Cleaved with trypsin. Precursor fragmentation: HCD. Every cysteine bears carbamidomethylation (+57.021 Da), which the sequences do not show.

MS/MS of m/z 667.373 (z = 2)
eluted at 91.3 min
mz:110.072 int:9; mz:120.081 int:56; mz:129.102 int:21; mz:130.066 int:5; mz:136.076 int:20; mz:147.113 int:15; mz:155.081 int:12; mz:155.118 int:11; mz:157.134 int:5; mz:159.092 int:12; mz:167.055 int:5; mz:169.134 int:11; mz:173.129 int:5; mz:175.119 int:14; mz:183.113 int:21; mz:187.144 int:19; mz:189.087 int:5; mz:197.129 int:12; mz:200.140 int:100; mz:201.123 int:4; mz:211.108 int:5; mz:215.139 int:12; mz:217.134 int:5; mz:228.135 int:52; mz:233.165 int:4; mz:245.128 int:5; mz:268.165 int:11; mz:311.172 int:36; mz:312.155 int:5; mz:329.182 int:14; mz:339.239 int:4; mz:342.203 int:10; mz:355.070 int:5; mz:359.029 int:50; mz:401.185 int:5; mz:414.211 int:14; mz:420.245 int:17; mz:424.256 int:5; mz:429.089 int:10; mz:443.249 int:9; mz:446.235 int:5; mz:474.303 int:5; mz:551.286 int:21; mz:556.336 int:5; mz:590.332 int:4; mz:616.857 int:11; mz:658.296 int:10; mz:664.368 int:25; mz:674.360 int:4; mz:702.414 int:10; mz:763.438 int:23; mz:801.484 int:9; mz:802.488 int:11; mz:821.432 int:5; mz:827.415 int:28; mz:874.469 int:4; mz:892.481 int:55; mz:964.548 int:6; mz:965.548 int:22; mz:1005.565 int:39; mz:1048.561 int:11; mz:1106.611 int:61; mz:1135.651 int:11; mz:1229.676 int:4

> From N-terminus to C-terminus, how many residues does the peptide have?
It has 12 residues.

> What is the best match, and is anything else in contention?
{"NLTIEVLMSSVK": "very strong, 99%"}

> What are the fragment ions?
129.10: y1-H2O; 147.11: y1; 187.14: LT-CO internal; 197.13: LT-H2O internal; 200.14: a2; 211.11: b2-NH3; 215.14: LT internal; 228.14: b2; 311.17: b3-H2O; 312.16: b3-NH3; 329.18: b3; 342.20: IEV internal; 420.25: y4; 424.26: b4-H2O; 443.25: TIEV internal; 551.29: y5; 664.37: y6; 763.44: y7; 874.47: y8-H2O; 892.48: y8; 1005.57: y9; 1106.61: y10

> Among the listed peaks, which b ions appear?
b2 and b3.

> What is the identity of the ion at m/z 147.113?
Ion y1 is the peak at m/z 147.113: the last residue (K), charge 1+.

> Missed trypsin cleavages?
No missed sites.